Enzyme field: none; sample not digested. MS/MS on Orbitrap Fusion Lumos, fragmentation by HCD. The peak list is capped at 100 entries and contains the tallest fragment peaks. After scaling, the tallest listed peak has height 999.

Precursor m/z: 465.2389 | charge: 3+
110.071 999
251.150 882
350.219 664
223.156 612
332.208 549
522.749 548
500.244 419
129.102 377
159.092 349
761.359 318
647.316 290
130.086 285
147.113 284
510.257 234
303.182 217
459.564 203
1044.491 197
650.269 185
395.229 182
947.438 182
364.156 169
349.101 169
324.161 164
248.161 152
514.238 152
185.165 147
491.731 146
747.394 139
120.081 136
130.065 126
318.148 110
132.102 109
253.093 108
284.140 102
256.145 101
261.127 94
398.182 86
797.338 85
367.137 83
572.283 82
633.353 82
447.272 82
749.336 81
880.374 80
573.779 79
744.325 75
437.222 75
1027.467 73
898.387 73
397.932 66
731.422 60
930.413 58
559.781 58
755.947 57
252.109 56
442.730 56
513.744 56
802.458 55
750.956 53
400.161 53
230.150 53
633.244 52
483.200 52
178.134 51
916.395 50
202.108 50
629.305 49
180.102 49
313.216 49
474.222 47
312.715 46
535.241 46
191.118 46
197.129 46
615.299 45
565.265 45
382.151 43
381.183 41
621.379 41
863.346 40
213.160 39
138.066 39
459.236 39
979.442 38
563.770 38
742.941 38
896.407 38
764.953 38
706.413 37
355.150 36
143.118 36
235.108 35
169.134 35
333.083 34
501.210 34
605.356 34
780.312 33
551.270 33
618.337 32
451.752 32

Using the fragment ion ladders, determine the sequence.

Taking the precursor at m/z 465.2389 with its charge of 3+, we get a neutral mass of 1392.695 Da.

From a start of water plus a proton (19.018), the y ions read from the C-terminal end:
y1 147.113: +128.095 = K
y2 248.161: +101.048 = T
y3 395.229: +147.068 = F
y4 510.257: +115.028 = D
y5 647.316: +137.059 = H
y6 761.359: +114.043 = N
y7 947.438: +186.079 = W
y8 1044.491: +97.053 = P
Step from the last y ion to MH+: 349.21 = unidentified residues

The b-ion series, read from the N-terminus, with a start of 1.007 (one proton):
b2 251.150: +250.143 = a gap that could be H + L/I
b3 350.219: +99.069 = V
b4 447.272: +97.053 = P
b5 633.353: +186.081 = W
b6 747.394: +114.041 = N

Reading, N- to C-terminus: <gap 250.143>VPWNHDFTK (unresolved stretches are given as masses).

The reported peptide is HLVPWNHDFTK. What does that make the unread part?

HL accounts for the 250.143 gap (calc. 250.143).
Calculated mass 1392.694 Da; observed 1392.695 Da.

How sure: 99%
Matched peaks: 147.113: y1; 248.161: y2; 395.229: y3; 510.257: y4; 647.316: y5; 324.161: y5(2+); 761.359: y6; 381.183: y6(2+); 947.438: y7; 474.222: y7(2+); 1044.491: y8; 522.749: y8(2+); 572.283: y9(2+); 251.150: b2; 350.219: b3; 447.272: b4; 633.353: b5; 747.394: b6; 442.730: b7(2+); 500.244: b8(2+); 573.779: b9(2+); 129.102: y1-H2O; 130.086: y1-NH3; 230.150: y2-H2O; 629.305: y5-H2O; 744.325: y6-NH3; 930.413: y7-NH3; 1027.467: y8-NH3; 513.744: y8-H2O(2+); 514.238: y8-NH3(2+); 563.770: y9-NH3(2+); 332.208: b3-H2O; 491.731: b8-NH3(2+); 565.265: b9-NH3(2+); 615.299: b10-H2O(2+); 223.156: a2; 605.356: a5; 459.236: precursor-H2O(3+); 459.564: precursor-NH3(3+); 169.134: int. VP-CO; 185.165: int. LV-CO; 197.129: int. VP; 213.160: int. LV; 252.109: int. NH; 253.093: int. HD; 256.145: int. PW-CO; 284.140: int. PW; 367.137: int. NHD; 398.182: int. PWN; 400.161: int. HDF; 501.210: int. HDFT; 535.241: int. PWNH; 650.269: int. PWNHD; 797.338: int. PWNHDF; 110.071: imm H; 120.081: imm F; 159.092: imm W